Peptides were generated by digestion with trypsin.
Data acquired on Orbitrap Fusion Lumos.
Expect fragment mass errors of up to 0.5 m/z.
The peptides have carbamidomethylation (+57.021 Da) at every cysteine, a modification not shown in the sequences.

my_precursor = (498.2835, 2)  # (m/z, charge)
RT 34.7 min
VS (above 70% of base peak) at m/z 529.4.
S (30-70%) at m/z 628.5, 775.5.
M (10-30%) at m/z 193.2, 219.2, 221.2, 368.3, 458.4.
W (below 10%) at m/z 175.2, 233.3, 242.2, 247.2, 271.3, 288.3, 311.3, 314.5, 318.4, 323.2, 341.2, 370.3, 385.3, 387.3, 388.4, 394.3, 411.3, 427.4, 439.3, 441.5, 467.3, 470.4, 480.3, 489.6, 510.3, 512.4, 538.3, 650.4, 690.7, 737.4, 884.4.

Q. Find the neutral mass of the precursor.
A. 994.552 Da, the result of (m/z minus 1.00728) times 2.

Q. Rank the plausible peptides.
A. GYFVAAVLR - 90%

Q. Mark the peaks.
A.
* 175.2 = y1
* 193.2 = a2
* 221.2 = b2
* 288.3 = y2
* 368.3 = b3
* 387.3 = y3
* 388.4 = y3 M+1
* 439.3 = a4
* 458.4 = y4
* 467.3 = b4
* 489.6 = p-H2O++
* 510.3 = a5
* 529.4 = y5
* 538.3 = b5
* 628.5 = y6
* 775.5 = y7